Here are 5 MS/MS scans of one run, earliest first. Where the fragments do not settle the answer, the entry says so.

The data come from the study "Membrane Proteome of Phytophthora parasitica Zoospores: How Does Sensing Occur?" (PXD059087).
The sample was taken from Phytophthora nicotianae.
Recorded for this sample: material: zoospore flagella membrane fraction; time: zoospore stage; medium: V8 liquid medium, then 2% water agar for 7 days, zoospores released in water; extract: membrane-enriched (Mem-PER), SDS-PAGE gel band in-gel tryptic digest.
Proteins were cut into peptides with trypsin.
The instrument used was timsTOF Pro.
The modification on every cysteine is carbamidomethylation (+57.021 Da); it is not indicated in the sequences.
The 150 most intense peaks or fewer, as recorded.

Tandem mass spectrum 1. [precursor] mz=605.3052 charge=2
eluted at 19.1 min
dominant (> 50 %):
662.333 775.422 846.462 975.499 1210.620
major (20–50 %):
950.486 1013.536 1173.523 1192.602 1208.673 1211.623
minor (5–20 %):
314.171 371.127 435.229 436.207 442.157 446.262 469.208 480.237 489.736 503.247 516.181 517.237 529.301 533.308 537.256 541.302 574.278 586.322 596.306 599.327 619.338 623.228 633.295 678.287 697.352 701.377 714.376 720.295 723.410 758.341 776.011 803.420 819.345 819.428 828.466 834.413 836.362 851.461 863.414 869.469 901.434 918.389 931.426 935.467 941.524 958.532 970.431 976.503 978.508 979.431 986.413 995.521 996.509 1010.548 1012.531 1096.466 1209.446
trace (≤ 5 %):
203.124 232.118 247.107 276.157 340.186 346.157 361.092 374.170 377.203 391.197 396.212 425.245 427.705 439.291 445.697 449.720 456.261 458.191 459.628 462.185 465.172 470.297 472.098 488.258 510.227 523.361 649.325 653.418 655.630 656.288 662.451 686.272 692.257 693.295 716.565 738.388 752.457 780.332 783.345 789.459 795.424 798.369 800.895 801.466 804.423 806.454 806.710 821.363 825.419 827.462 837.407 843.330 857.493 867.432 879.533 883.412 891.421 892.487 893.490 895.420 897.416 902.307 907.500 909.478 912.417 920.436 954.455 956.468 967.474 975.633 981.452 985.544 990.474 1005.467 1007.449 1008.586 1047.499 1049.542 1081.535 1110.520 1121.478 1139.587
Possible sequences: {"AYEALTDEVAK": "75%", "another sequence or form": "25%"}
Assignments:
846.462,y(8)
975.499,y(9)
775.422,y(7)
662.333,y(6)
976.503,y(9) isotope
596.306,precursor-H2O++
446.262,y(4)
314.171,internal-EAL
649.325,b(6)
488.258,y(9)++

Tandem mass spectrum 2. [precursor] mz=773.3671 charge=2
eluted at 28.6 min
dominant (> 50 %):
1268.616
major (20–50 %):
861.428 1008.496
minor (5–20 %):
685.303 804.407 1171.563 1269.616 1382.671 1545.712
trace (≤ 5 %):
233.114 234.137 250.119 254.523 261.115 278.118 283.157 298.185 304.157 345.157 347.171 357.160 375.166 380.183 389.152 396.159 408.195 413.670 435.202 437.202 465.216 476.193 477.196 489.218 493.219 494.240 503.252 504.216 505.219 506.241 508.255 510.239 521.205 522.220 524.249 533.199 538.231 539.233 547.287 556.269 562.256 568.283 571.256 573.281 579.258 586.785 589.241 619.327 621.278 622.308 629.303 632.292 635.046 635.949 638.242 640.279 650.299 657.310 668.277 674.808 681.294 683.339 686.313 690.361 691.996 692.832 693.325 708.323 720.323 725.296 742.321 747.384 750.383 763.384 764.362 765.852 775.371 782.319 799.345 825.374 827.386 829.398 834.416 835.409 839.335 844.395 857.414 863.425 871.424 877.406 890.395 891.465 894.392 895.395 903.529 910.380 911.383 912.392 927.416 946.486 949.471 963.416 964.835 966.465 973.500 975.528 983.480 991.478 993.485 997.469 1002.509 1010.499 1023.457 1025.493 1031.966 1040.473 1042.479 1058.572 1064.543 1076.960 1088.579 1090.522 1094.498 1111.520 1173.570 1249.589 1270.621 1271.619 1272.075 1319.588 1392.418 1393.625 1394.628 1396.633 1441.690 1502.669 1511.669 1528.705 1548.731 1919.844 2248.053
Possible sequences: none found

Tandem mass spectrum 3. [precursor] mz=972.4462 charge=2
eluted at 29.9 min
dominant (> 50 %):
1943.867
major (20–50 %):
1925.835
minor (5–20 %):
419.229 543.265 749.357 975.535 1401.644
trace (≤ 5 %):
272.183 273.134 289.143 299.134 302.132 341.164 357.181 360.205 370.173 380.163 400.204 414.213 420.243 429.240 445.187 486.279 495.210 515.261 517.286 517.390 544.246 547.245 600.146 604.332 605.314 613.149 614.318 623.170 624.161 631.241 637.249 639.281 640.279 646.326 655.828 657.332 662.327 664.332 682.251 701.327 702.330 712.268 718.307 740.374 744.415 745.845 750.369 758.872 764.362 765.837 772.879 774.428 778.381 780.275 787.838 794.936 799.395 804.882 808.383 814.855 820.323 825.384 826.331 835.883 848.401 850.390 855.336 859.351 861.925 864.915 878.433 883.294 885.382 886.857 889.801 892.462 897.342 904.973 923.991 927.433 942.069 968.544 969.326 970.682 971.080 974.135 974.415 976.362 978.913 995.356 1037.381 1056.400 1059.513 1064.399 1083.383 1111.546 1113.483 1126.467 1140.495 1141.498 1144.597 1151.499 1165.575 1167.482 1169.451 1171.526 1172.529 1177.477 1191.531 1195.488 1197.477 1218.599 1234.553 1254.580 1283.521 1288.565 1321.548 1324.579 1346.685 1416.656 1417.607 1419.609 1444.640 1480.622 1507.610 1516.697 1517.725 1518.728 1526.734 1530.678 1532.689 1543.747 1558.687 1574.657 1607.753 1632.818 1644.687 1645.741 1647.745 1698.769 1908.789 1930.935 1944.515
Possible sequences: {"NWIEPNADAEFPAEANR": "30%", "another sequence or form": "70%"}
Assignments:
1401.644,y(13)
543.265,b(4)
701.327,y(13)++
657.332,y(6)
825.384,b(7)
765.837,y(14)++
1530.678,y(14)
515.261,a(4)
273.134,a(2)
360.205,y(3)
1141.498,b(10) isotope
1140.495,b(10)
414.213,b(3)

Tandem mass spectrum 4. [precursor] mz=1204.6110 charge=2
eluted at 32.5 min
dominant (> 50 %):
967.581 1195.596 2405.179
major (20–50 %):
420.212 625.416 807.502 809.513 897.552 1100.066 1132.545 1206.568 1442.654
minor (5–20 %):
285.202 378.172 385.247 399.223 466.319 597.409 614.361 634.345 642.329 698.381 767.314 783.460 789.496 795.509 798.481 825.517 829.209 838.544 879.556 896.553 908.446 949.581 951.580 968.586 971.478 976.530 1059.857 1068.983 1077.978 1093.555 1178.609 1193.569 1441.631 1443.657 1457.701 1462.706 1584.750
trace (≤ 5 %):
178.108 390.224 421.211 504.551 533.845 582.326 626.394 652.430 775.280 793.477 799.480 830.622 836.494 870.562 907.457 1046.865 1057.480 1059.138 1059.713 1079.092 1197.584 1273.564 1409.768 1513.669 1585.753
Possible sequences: {"EAVVIITVAAPASEDDEEPEPVK": "40%", "another sequence or form": "60%"}
Assignments:
967.581,b(10)
1195.596,precursor-H2O++
807.502,b(8)-H2O
698.381,y(6)
399.223,b(4)
825.517,b(8)
1441.631,y(13)
385.247,internal-ITVA
949.581,b(10)-H2O
968.586,b(10) isotope
896.553,b(9)
1057.480,y(9)
1273.564,y(11)

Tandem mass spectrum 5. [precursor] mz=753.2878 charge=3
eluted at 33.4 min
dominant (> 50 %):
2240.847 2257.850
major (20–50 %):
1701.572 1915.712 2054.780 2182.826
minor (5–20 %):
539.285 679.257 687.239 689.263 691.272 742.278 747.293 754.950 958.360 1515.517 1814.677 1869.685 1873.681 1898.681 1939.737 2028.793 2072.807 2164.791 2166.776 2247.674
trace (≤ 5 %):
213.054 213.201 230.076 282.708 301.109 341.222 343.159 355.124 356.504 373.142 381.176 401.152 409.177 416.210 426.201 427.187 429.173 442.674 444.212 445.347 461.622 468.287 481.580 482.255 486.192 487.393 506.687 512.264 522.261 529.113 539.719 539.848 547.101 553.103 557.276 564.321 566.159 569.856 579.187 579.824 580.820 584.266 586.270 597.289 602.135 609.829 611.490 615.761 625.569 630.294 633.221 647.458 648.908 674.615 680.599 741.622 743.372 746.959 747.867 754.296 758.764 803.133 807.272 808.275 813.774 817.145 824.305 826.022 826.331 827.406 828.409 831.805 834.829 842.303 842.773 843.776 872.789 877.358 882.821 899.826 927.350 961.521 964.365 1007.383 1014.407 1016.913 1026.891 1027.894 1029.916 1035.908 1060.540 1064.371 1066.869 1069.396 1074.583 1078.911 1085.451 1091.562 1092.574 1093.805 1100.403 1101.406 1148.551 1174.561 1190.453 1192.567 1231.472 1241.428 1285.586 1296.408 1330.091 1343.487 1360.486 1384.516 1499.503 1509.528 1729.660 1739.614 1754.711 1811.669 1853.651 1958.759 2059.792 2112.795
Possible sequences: no confident match